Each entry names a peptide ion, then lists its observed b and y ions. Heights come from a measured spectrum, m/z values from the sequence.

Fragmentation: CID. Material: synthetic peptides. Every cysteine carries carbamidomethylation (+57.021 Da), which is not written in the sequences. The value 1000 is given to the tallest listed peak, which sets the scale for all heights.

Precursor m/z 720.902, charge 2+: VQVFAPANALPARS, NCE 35
* m/z=228.134 ab=89 assignment=b2
* m/z=262.151 ab=9 assignment=y2
* m/z=327.203 ab=113 assignment=b3
* m/z=333.188 ab=6 assignment=y3
* m/z=364.706 ab=1 assignment=y7^2
* m/z=400.225 ab=2 assignment=y8^2
* m/z=430.241 ab=669 assignment=y4
* m/z=448.751 ab=17 assignment=y9^2
* m/z=474.271 ab=55 assignment=b4
* m/z=484.270 ab=16 assignment=y10^2
* m/z=543.325 ab=103 assignment=y5
* m/z=545.308 ab=252 assignment=b5
* m/z=557.804 ab=5 assignment=y11^2
* m/z=607.338 ab=92 assignment=y12^2
* m/z=614.362 ab=34 assignment=y6
* m/z=642.361 ab=6 assignment=b6
* m/z=668.380 ab=135 assignment=b13^2
* m/z=671.367 ab=21 assignment=y13^2
* m/z=713.398 ab=6 assignment=b7
* m/z=728.405 ab=30 assignment=y7
* m/z=799.442 ab=17 assignment=y8
* m/z=827.441 ab=15 assignment=b8
* m/z=896.495 ab=1000 assignment=y9
* m/z=898.478 ab=89 assignment=b9
* m/z=967.532 ab=275 assignment=y10
* m/z=1011.562 ab=441 assignment=b10
* m/z=1108.615 ab=11 assignment=b11
* m/z=1114.600 ab=322 assignment=y11
* m/z=1179.652 ab=14 assignment=b12
* m/z=1213.669 ab=249 assignment=y12
* m/z=1341.727 ab=1 assignment=y13

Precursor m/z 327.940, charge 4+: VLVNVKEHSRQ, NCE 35
* m/z=147.076 ab=9 assignment=y1
* m/z=152.092 ab=1 assignment=y2^2
* m/z=176.428 ab=1 assignment=y4^3
* m/z=195.608 ab=1 assignment=y3^2
* m/z=213.160 ab=82 assignment=b2
* m/z=219.442 ab=1 assignment=y5^3
* m/z=262.140 ab=3 assignment=y6^3
* m/z=264.138 ab=10 assignment=y4^2
* m/z=295.163 ab=11 assignment=y7^3
* m/z=303.178 ab=7 assignment=y2
* m/z=307.184 ab=45 assignment=b8^3
* m/z=312.228 ab=13 assignment=b3
* m/z=333.177 ab=4 assignment=y8^3
* m/z=336.194 ab=1 assignment=b9^3
* m/z=366.200 ab=899 assignment=y9^3
* m/z=388.228 ab=21 assignment=b10^3
* m/z=390.210 ab=26 assignment=y3
* m/z=392.707 ab=38 assignment=y6^2
* m/z=403.895 ab=1000 assignment=y10^3
* m/z=426.271 ab=5 assignment=b4
* m/z=442.241 ab=47 assignment=y7^2
* m/z=460.272 ab=2 assignment=b8^2
* m/z=499.262 ab=226 assignment=y8^2
* m/z=503.788 ab=1 assignment=b9^2
* m/z=525.340 ab=1 assignment=b5
* m/z=527.268 ab=4 assignment=y4
* m/z=548.797 ab=17 assignment=y9^2
* m/z=605.339 ab=1 assignment=y10^2
* m/z=653.434 ab=1 assignment=b6
* m/z=656.311 ab=4 assignment=y5
* m/z=782.477 ab=1 assignment=b7
* m/z=883.474 ab=3 assignment=y7
* m/z=919.536 ab=1 assignment=b8

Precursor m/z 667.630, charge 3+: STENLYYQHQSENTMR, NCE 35
* m/z=189.087 ab=4 assignment=b2
* m/z=204.107 ab=2 assignment=y3^2
* m/z=261.129 ab=7 assignment=y4^2
* m/z=306.159 ab=4 assignment=y2
* m/z=318.130 ab=16 assignment=b3
* m/z=369.166 ab=18 assignment=y6^2
* m/z=407.207 ab=26 assignment=y3
* m/z=432.173 ab=34 assignment=b4
* m/z=433.195 ab=23 assignment=y7^2
* m/z=501.725 ab=166 assignment=y8^2
* m/z=521.250 ab=83 assignment=y4
* m/z=545.257 ab=131 assignment=b5
* m/z=565.754 ab=81 assignment=y9^2
* m/z=568.754 ab=11 assignment=b9^2
* m/z=647.286 ab=562 assignment=y10^2
* m/z=650.293 ab=325 assignment=y5
* m/z=676.299 ab=17 assignment=b11^2
* m/z=708.320 ab=70 assignment=b6
* m/z=728.817 ab=1000 assignment=y11^2
* m/z=737.325 ab=45 assignment=y6
* m/z=785.359 ab=163 assignment=y12^2
* m/z=797.842 ab=11 assignment=b13^2
* m/z=842.381 ab=352 assignment=y13^2
* m/z=848.366 ab=42 assignment=b14^2
* m/z=865.383 ab=42 assignment=y7
* m/z=871.383 ab=13 assignment=b7
* m/z=906.902 ab=673 assignment=y14^2
* m/z=913.886 ab=14 assignment=b15^2
* m/z=957.426 ab=26 assignment=y15^2
* m/z=999.442 ab=9 assignment=b8
* m/z=1002.442 ab=26 assignment=y8
* m/z=1130.501 ab=8 assignment=y9
* m/z=1136.501 ab=1 assignment=b9
* m/z=1293.564 ab=2 assignment=y10

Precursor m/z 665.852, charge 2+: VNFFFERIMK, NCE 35
* m/z=214.119 ab=212 assignment=b2
* m/z=278.153 ab=142 assignment=y2
* m/z=361.187 ab=317 assignment=b3
* m/z=391.237 ab=63 assignment=y3
* m/z=412.228 ab=25 assignment=y6^2
* m/z=470.737 ab=115 assignment=b7^2
* m/z=485.763 ab=54 assignment=y7^2
* m/z=508.255 ab=65 assignment=b4
* m/z=527.279 ab=71 assignment=b8^2
* m/z=547.338 ab=405 assignment=y4
* m/z=559.297 ab=1000 assignment=y8^2
* m/z=616.318 ab=658 assignment=y9^2
* m/z=655.324 ab=50 assignment=b5
* m/z=676.381 ab=265 assignment=y5
* m/z=784.366 ab=89 assignment=b6
* m/z=823.449 ab=921 assignment=y6
* m/z=940.468 ab=171 assignment=b7
* m/z=970.518 ab=726 assignment=y7
* m/z=1053.552 ab=511 assignment=b8
* m/z=1117.586 ab=365 assignment=y8
* m/z=1184.592 ab=567 assignment=b9
* m/z=1231.629 ab=13 assignment=y9

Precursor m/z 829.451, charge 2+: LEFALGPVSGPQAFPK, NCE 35
* m/z=243.134 ab=17 assignment=b2
* m/z=244.166 ab=37 assignment=y2
* m/z=390.202 ab=43 assignment=b3
* m/z=391.234 ab=73 assignment=y3
* m/z=416.222 ab=39 assignment=y8^2
* m/z=461.239 ab=88 assignment=b4
* m/z=462.271 ab=23 assignment=y4
* m/z=465.756 ab=5 assignment=y9^2
* m/z=514.282 ab=19 assignment=y10^2
* m/z=542.793 ab=30 assignment=y11^2
* m/z=574.324 ab=170 assignment=b5
* m/z=590.330 ab=7 assignment=y5
* m/z=599.335 ab=39 assignment=y12^2
* m/z=631.345 ab=188 assignment=b6
* m/z=634.854 ab=52 assignment=y13^2
* m/z=687.382 ab=64 assignment=y6
* m/z=708.388 ab=166 assignment=y14^2
* m/z=728.398 ab=29 assignment=b7
* m/z=744.404 ab=251 assignment=y7
* m/z=772.909 ab=41 assignment=y15^2
* m/z=827.466 ab=1 assignment=b8
* m/z=914.498 ab=141 assignment=b9
* m/z=930.504 ab=18 assignment=y9
* m/z=971.520 ab=36 assignment=b10
* m/z=1027.557 ab=733 assignment=y10
* m/z=1068.572 ab=11 assignment=b11
* m/z=1084.579 ab=1000 assignment=y11
* m/z=1196.631 ab=32 assignment=b12
* m/z=1197.663 ab=218 assignment=y12
* m/z=1267.668 ab=114 assignment=b13
* m/z=1268.700 ab=80 assignment=y13
* m/z=1414.737 ab=232 assignment=b14
* m/z=1415.768 ab=115 assignment=y14
* m/z=1511.789 ab=11 assignment=b15
* m/z=1544.811 ab=1 assignment=y15

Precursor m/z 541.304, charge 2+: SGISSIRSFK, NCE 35
* m/z=258.145 ab=216 assignment=b3
* m/z=294.181 ab=89 assignment=y2
* m/z=345.177 ab=181 assignment=b4
* m/z=351.201 ab=36 assignment=b7^2
* m/z=369.219 ab=93 assignment=y6^2
* m/z=381.213 ab=130 assignment=y3
* m/z=412.735 ab=562 assignment=y7^2
* m/z=432.209 ab=95 assignment=b5
* m/z=468.251 ab=124 assignment=b9^2
* m/z=469.277 ab=724 assignment=y8^2
* m/z=497.788 ab=262 assignment=y9^2
* m/z=537.314 ab=10 assignment=y4
* m/z=545.293 ab=11 assignment=b6
* m/z=650.398 ab=406 assignment=y5
* m/z=701.394 ab=190 assignment=b7
* m/z=737.430 ab=811 assignment=y6
* m/z=788.426 ab=159 assignment=b8
* m/z=824.462 ab=1000 assignment=y7
* m/z=935.495 ab=473 assignment=b9
* m/z=937.547 ab=61 assignment=y8
* m/z=994.568 ab=21 assignment=y9

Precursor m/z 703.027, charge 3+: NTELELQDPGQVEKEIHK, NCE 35
* m/z=199.132 ab=18 assignment=y3^2
* m/z=216.098 ab=87 assignment=b2
* m/z=263.653 ab=7 assignment=y4^2
* m/z=284.172 ab=21 assignment=y2
* m/z=345.140 ab=82 assignment=b3
* m/z=392.222 ab=11 assignment=y6^2
* m/z=397.256 ab=18 assignment=y3
* m/z=458.225 ab=96 assignment=b4
* m/z=505.785 ab=6 assignment=y8^2
* m/z=526.298 ab=17 assignment=y4
* m/z=534.296 ab=28 assignment=y9^2
* m/z=582.822 ab=823 assignment=y10^2
* m/z=587.267 ab=114 assignment=b5
* m/z=640.336 ab=311 assignment=y11^2
* m/z=654.393 ab=58 assignment=y5
* m/z=760.907 ab=588 assignment=y13^2
* m/z=783.436 ab=22 assignment=y6
* m/z=791.391 ab=9 assignment=b14^2
* m/z=825.428 ab=788 assignment=y14^2
* m/z=828.410 ab=56 assignment=b7
* m/z=855.913 ab=20 assignment=b15^2
* m/z=881.970 ab=1000 assignment=y15^2
* m/z=882.504 ab=1000 assignment=y7
* m/z=912.455 ab=10 assignment=b16^2
* m/z=943.437 ab=119 assignment=b8
* m/z=946.492 ab=910 assignment=y16^2
* m/z=980.984 ab=25 assignment=b17^2
* m/z=997.015 ab=21 assignment=y17^2
* m/z=1010.563 ab=8 assignment=y8
* m/z=1040.490 ab=2 assignment=b9
* m/z=1067.584 ab=5 assignment=y9
* m/z=1164.637 ab=78 assignment=y10
* m/z=1225.570 ab=9 assignment=b11
* m/z=1279.664 ab=2 assignment=y11
* m/z=1324.638 ab=5 assignment=b12
* m/z=1453.681 ab=3 assignment=b13

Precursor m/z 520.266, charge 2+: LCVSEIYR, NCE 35
* m/z=175.119 ab=15 assignment=y1
* m/z=274.122 ab=389 assignment=b2
* m/z=290.658 ab=1 assignment=y4^2
* m/z=334.174 ab=1 assignment=y5^2
* m/z=338.182 ab=81 assignment=y2
* m/z=373.190 ab=159 assignment=b3
* m/z=383.708 ab=2 assignment=y6^2
* m/z=451.266 ab=70 assignment=y3
* m/z=460.222 ab=25 assignment=b4
* m/z=463.724 ab=143 assignment=y7^2
* m/z=580.309 ab=63 assignment=y4
* m/z=589.265 ab=25 assignment=b5
* m/z=667.341 ab=593 assignment=y5
* m/z=702.349 ab=25 assignment=b6
* m/z=766.409 ab=1000 assignment=y6
* m/z=865.412 ab=19 assignment=b7
* m/z=926.440 ab=43 assignment=y7

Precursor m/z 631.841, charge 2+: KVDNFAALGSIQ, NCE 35
* m/z=228.171 ab=17 assignment=b2
* m/z=260.160 ab=204 assignment=y2
* m/z=338.177 ab=7 assignment=b6^2
* m/z=343.198 ab=46 assignment=b3
* m/z=347.193 ab=49 assignment=y3
* m/z=404.214 ab=355 assignment=y4
* m/z=430.237 ab=43 assignment=b8^2
* m/z=457.241 ab=48 assignment=b4
* m/z=502.264 ab=177 assignment=b10^2
* m/z=517.298 ab=427 assignment=y5
* m/z=558.806 ab=182 assignment=b11^2
* m/z=588.335 ab=287 assignment=y6
* m/z=604.309 ab=427 assignment=b5
* m/z=659.372 ab=146 assignment=y7
* m/z=675.346 ab=225 assignment=b6
* m/z=746.383 ab=486 assignment=b7
* m/z=806.441 ab=52 assignment=y8
* m/z=859.467 ab=1000 assignment=b8
* m/z=916.489 ab=149 assignment=b9
* m/z=920.484 ab=40 assignment=y9
* m/z=1003.521 ab=373 assignment=b10
* m/z=1035.510 ab=36 assignment=y10
* m/z=1116.605 ab=986 assignment=b11
* m/z=1134.579 ab=26 assignment=y11

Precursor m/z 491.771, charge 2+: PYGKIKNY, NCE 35
* m/z=182.081 ab=193 assignment=y1
* m/z=261.123 ab=227 assignment=b2
* m/z=269.155 ab=9 assignment=y4^2
* m/z=280.166 ab=12 assignment=b5^2
* m/z=296.124 ab=118 assignment=y2
* m/z=318.145 ab=58 assignment=b3
* m/z=344.213 ab=72 assignment=b6^2
* m/z=361.713 ab=27 assignment=y6^2
* m/z=401.235 ab=238 assignment=b7^2
* m/z=424.219 ab=107 assignment=y3
* m/z=443.245 ab=167 assignment=y7^2
* m/z=446.240 ab=141 assignment=b4
* m/z=537.303 ab=130 assignment=y4
* m/z=559.324 ab=146 assignment=b5
* m/z=665.398 ab=40 assignment=y5
* m/z=687.419 ab=179 assignment=b6
* m/z=722.420 ab=1000 assignment=y6
* m/z=801.462 ab=211 assignment=b7
* m/z=885.483 ab=262 assignment=y7

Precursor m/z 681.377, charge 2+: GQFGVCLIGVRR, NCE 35
* m/z=331.220 ab=239 assignment=y2
* m/z=333.156 ab=167 assignment=b3
* m/z=357.243 ab=46 assignment=y6^2
* m/z=390.177 ab=127 assignment=b4
* m/z=430.288 ab=105 assignment=y3
* m/z=437.258 ab=201 assignment=y7^2
* m/z=486.792 ab=148 assignment=y8^2
* m/z=487.310 ab=373 assignment=y4
* m/z=489.246 ab=199 assignment=b5
* m/z=515.303 ab=470 assignment=y9^2
* m/z=588.837 ab=1000 assignment=y10^2
* m/z=594.321 ab=83 assignment=b11^2
* m/z=600.394 ab=236 assignment=y5
* m/z=649.276 ab=237 assignment=b6
* m/z=652.866 ab=173 assignment=y11^2
* m/z=713.478 ab=168 assignment=y6
* m/z=762.360 ab=110 assignment=b7
* m/z=873.509 ab=374 assignment=y7
* m/z=875.444 ab=146 assignment=b8
* m/z=932.466 ab=39 assignment=b9
* m/z=972.577 ab=60 assignment=y8
* m/z=1029.599 ab=138 assignment=y9
* m/z=1031.534 ab=66 assignment=b10
* m/z=1176.667 ab=86 assignment=y10
* m/z=1187.635 ab=959 assignment=b11